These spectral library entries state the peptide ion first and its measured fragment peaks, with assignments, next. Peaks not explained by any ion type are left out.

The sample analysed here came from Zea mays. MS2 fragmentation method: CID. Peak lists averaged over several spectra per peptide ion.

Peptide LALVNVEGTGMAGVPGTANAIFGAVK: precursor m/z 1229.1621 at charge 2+
511.314	114	b5
521.300	156	y5
610.381	264	b6
634.382	104	y6
739.424	257	b7
796.446	131	b8
819.462	102	y8
879.479	93	b9-H2O
897.495	161	b9
954.513	97	b10
1085.557	141	b11
1145.619	999	y12
1156.591	239	b12
1213.614	119	b13
1220.143	94	precursor-H2O 2+
1301.705	185	y14
1312.681	331	b14
1372.747	71	y15
Confidence in the match: 0.99